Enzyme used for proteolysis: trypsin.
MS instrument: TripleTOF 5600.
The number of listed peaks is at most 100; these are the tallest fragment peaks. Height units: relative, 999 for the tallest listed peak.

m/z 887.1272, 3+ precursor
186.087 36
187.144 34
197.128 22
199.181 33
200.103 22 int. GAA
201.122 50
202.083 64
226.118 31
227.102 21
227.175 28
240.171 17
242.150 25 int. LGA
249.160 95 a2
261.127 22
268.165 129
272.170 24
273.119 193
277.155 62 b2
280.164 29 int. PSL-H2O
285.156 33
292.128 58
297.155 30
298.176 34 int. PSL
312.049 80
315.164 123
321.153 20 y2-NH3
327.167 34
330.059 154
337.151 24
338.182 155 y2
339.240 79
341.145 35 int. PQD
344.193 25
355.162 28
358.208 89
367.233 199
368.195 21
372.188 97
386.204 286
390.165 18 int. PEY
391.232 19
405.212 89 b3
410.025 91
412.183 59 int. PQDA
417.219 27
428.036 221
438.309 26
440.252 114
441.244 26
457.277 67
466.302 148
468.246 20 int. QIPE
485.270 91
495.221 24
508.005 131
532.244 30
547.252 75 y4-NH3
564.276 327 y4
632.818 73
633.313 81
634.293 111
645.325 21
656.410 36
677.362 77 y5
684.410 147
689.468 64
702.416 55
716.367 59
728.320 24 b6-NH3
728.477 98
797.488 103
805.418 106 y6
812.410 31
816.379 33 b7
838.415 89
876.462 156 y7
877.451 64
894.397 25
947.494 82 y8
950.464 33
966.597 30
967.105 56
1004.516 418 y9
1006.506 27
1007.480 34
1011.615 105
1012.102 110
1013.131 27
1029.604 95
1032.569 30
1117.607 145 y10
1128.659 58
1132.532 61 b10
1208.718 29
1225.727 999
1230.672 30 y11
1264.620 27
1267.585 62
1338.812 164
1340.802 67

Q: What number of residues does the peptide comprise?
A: 24 amino acid residues.

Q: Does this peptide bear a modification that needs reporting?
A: No, none.

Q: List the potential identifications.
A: LYQPQDATTNPSLILGAAQIPEYR, 99%

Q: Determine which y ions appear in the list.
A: y2, y4, y5, y6, y7, y8, y9, y10 and y11.

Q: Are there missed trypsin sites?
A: No, none.